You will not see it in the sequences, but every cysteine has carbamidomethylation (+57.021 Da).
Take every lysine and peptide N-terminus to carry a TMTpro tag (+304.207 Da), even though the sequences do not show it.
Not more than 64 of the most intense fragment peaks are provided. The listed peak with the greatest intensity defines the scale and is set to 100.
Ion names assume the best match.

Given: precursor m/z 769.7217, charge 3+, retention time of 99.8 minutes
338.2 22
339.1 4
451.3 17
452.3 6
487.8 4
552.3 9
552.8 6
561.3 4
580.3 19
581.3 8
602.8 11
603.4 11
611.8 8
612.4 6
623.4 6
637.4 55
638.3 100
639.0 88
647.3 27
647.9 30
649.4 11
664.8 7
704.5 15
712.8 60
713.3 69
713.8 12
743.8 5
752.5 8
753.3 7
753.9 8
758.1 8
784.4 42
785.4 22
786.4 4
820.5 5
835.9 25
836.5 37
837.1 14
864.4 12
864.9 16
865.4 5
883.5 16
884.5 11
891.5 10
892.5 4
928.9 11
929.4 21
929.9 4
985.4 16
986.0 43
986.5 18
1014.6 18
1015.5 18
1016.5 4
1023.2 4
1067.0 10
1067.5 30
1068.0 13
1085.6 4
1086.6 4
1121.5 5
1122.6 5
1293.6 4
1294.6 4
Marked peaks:
338.2 → y2 +YR
451.3 → y3 +L
580.3 → y4 +E
637.4 → y5 +G
784.4 → y6 +F
883.5 → y7 +V
1014.6 → y8 +M
1085.6 → y9 +A
820.5 → b5
891.5 → b6 +A
1121.5 → b8 +TE
561.3 → b8^2
611.8 → b9^2 +T
1293.6 → b10 +A
647.3 → b10^2
713.3 → b11^2 +M
835.9 → b13^2 +VF
864.4 → b14^2 +G
929.4 → b15^2 +E
986.0 → b16^2 +L
1067.0 → b17^2 +Y
649.4 → y11-H2O^2
602.8 → b9-H2O^2
638.3 → b10-H2O^2
452.3 → y3 iso1
581.3 → y4 iso1
785.4 → y6 iso1
884.5 → y7 iso1
892.5 → b6 iso1
1294.6 → b10 iso1
ID: LSEDAATETAMVFGELYR
How sure: almost certain
Calculated mass: 2306.1425 Da; Explained intensity: 55%; Bond coverage: 12 of 17; Neutral mass: 2306.143 Da; Specificity: one end was not made by the enzyme

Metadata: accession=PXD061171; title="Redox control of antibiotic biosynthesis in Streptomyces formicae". Sample origin: Streptomyces formicae. Recorded for this sample: material: whole-cell biomass; medium: SFM agar; time: 5 days growth. The protein sample was treated with trypsin for digestion. Measured on Orbitrap Eclipse (CID). Expect fragment mass errors of up to 0.5 m/z.